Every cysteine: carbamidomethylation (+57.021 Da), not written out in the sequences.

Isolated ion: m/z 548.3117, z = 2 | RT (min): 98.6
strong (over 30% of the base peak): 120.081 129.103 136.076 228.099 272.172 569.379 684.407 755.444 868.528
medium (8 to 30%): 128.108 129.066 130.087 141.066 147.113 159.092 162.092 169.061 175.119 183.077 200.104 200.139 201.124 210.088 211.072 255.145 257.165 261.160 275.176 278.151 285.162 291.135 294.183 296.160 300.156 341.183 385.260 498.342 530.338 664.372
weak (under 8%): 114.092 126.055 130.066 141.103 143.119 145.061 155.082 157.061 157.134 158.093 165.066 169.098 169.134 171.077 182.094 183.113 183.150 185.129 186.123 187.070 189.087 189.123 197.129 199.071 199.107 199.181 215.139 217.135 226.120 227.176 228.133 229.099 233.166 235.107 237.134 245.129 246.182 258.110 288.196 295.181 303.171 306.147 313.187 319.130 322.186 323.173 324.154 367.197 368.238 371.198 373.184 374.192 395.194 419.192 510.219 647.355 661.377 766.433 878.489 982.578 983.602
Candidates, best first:
1. (+42.01)-ANLADALLPR (45%)
2. none of these (55%)
Observed mass: 1094.609 Da
Labelled peaks: LA-CO internal (157.134) | y1-NH3 (158.093) | y1 (175.119) | LA internal (185.129) | AD internal (187.070) | LL-CO internal (199.181) | a2 (200.104) | b2-H2O (210.088) | b2-NH3 (211.072) | LL internal (227.176) | b2 (228.099) | b2 13C (229.099) | y2-NH3 (255.145) | ADA internal (258.110) | y2 (272.172) | LAD internal (300.156) | a3 (313.187) | b3-H2O (323.173) | b3-NH3 (324.154) | b3 (341.183) | y3 (385.260) | b4-NH3 (395.194) | y4 (498.342) | b5-NH3 (510.219) | y5 (569.379) | y6 (684.407) | y7 (755.444) | y8 (868.528) | y9 (982.578)

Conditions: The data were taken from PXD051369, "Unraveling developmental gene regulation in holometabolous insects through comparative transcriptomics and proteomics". The sample is from Bombyx mori. Sample details: material: whole animal; time: pupa, day 3 post-pupation; stage: pupa. Cleaved with trypsin. Fragment spectra were generated by HCD and measured on Orbitrap Exploris 480.